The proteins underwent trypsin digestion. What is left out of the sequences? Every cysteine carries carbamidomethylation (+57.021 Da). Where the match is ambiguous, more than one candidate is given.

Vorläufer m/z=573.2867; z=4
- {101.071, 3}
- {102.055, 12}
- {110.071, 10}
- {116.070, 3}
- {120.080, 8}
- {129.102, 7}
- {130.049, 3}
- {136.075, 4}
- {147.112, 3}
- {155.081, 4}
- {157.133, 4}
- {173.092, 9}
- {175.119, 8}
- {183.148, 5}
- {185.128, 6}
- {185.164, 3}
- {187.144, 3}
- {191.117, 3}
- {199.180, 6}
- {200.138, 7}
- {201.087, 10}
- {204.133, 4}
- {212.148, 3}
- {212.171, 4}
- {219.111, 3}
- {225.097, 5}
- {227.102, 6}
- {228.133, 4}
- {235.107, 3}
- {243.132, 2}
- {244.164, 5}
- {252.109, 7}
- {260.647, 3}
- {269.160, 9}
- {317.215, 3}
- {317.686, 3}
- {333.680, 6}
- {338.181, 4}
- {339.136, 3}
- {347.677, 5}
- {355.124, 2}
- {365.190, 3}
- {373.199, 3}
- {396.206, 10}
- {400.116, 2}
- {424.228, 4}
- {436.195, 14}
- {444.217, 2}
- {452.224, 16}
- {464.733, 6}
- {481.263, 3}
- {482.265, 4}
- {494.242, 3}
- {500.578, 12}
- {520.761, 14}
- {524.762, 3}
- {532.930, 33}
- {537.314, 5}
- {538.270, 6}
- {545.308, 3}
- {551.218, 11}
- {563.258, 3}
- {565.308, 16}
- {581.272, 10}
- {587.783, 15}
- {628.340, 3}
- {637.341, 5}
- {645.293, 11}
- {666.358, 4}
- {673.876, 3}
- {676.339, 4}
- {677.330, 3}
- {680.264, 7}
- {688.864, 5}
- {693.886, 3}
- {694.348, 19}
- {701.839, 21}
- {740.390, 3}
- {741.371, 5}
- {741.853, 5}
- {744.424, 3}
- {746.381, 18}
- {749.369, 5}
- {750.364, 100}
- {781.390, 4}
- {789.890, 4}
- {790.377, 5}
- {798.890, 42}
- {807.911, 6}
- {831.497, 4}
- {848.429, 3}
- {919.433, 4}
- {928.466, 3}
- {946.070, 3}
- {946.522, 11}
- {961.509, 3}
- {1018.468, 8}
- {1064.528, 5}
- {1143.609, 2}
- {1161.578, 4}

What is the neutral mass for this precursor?
Applying (m/z − 1.00728) × 4 yields 2289.118 Da.

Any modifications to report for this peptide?
No modification to report.

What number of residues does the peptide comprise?
It has 20 residues.

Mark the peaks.
175.119: y1 | 436.195: y3 | 551.218: y4 | 680.264: y5 | 1018.468: y9 | 587.783: y10^2 | 645.293: y11^2 | 701.839: y12^2 | 750.364: y13^2 | 500.578: y13^3 | 798.890: y14^2 | 532.930: y14^3 | 338.181: b3 | 452.224: b4 | 565.308: b5 | 694.348: b6 | 347.677: b6^2 | 396.206: b7^2 | 741.853: y13-NH3^2 | 789.890: y14-H2O^2 | 790.377: y14-NH3^2 | 676.339: b6-H2O | 677.330: b6-NH3 | 740.390: b14-H2O^2 | 424.228: a4 | 537.314: a5 | 666.358: a6 | 200.138: NL-CO internal | 225.097: SH internal | 227.102: EP internal | 228.133: NL internal | 243.132: LE internal | 252.109: HN internal | 339.136: SHN internal | 365.190: HNL internal | 482.265: PLDR internal | 102.055: imm. E | 110.071: imm. H

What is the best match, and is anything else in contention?
LSHNLEPPLDRPAGLEDCTR
Conf.: almost certain, 99%
Other candidates: -

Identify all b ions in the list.
b3, b4, b5, b6 and b7.

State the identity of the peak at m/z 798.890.
The ion observed at m/z 798.890 is y14^2. It represents the last 14 residues (PPLDRPAGLEDCTR), charge 2+.

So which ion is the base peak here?
The signal at m/z 750.364 corresponds to y13^2, namely the last 13 residues (PLDRPAGLEDCTR), charge 2+.